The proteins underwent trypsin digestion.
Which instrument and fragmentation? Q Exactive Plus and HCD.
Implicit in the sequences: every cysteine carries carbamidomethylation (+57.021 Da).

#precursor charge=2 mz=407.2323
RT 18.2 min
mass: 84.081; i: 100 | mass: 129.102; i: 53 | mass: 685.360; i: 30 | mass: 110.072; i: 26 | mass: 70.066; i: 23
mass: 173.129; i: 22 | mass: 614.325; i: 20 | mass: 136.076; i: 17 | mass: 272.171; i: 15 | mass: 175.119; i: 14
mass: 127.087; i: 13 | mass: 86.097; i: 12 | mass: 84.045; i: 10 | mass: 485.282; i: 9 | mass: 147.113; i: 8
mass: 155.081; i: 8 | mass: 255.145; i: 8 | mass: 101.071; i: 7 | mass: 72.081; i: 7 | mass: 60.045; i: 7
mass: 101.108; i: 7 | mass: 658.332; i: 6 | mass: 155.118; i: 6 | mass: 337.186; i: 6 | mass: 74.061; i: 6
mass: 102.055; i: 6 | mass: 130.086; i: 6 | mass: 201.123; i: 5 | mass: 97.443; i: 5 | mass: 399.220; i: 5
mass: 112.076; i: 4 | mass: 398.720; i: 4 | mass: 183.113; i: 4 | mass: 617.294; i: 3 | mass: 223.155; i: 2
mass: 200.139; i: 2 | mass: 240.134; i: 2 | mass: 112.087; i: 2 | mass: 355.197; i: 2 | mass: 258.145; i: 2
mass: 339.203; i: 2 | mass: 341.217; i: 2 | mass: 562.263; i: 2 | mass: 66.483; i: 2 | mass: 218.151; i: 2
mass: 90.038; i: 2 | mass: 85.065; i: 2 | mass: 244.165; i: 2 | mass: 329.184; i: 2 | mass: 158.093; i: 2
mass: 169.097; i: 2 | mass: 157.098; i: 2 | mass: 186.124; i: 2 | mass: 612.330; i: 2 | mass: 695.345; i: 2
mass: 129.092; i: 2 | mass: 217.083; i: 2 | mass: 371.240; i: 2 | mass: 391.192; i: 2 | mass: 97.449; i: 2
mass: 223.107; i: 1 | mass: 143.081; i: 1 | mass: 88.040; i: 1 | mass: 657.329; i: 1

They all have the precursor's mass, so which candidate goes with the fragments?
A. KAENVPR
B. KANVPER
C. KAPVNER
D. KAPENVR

Best fit: A
Matched b and y ions per candidate: 8 for A, 4 for B, 4 for C and 4 for D.

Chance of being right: 99%
Interpreted peaks: 175.119 is y_1 +R, 272.171 is y_2 +P, 371.240 is y_3 +V, 485.282 is y_4 +N, 614.325 is y_5 +E, 685.360 is y_6 +A, 200.139 is b_2 +KA, 329.184 is b_3 +E, 158.093 is y_1-NH3, 255.145 is y_2-NH3, 183.113 is b_2-NH3, 101.108 is a_1, 398.720 is parent-NH3(2+), 70.066 is P immonium, 72.081 is V immonium, 84.045 is E-H2O immonium, 84.081 is K-NH3 immonium, 102.055 is E immonium, 112.087 is R-NH3 immonium